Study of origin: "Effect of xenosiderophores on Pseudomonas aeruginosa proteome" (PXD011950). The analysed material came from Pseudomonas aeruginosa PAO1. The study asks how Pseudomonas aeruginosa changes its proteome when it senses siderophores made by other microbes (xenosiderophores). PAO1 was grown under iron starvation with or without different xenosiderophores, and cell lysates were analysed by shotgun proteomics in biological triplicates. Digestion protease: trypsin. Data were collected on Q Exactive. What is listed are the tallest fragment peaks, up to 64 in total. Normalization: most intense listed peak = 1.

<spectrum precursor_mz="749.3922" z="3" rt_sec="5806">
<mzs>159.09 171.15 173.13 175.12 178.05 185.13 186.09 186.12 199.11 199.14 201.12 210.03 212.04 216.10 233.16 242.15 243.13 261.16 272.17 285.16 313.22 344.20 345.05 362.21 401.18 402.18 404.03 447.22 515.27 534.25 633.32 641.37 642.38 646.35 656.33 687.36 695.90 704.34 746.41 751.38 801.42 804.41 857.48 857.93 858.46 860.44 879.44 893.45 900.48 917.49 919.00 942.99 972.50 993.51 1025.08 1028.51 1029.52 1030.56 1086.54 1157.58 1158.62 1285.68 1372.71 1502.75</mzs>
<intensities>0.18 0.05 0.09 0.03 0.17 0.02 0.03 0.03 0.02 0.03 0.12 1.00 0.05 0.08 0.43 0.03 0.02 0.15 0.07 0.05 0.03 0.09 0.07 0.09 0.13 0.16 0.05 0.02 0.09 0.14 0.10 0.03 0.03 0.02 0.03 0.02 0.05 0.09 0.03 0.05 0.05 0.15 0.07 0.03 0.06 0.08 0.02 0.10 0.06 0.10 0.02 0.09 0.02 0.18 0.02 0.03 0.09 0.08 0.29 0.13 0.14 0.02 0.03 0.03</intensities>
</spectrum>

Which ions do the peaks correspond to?
447.22,y4
534.25,y5 +S
633.32,y6 +V
746.41,y7 +I
860.44,y8 +N
1086.54,y10 +PE
1157.58,y11 +A
1285.68,y12 +K
1372.71,y13 +S
751.38,y14²⁺ +E
857.93,y16²⁺ +NV
893.45,y17²⁺ +A
942.99,y18²⁺ +V
993.51,y19²⁺ +T
261.16,b2 +FI
362.21,b3 +T
900.48,b17²⁺
344.20,b3-H2O
233.16,a2
285.16,internal-VAN

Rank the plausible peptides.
{"FITVANVESKAPENIVSGNEK": "99%"}

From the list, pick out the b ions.
b2, b3 and b17.